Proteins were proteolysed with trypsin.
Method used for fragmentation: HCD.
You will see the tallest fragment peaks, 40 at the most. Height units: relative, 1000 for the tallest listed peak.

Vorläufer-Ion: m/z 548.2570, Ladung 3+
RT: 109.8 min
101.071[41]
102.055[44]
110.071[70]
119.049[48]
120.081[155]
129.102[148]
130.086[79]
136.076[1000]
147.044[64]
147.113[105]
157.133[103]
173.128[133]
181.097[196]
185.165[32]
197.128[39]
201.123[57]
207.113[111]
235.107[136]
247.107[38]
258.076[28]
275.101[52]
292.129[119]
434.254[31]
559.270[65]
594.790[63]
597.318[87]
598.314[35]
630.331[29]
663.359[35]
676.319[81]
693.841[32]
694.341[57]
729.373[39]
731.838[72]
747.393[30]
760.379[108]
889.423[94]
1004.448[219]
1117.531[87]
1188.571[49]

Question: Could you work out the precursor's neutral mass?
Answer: 1641.749 Da, the result of (m/z minus 1.00728) times 3.

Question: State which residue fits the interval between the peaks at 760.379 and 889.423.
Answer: The spacing of 129.044 matches glutamate (E), whose residue mass is 129.043.

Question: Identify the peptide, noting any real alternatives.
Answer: YQYAIDEYYRMK, 99%

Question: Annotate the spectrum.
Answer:
immonium Y	136.076
y7	1004.448
y1-H2O	129.102
internal YA	235.107
b2	292.129
internal YA-CO	207.113
y5	760.379
y1	147.113
y6	889.423
y8	1117.531
y4	597.318
y10++	676.319
y1-NH3	130.086
y11-NH3++	731.838
y8++	559.270
y9++	594.790
b2-NH3	275.101
y9	1188.571
immonium E	102.055
immonium Q	101.071
y3	434.254

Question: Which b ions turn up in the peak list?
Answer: b2.

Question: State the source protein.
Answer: Protein FAM177A1 (FAM177A1, Q8N128), residues 132 to 143.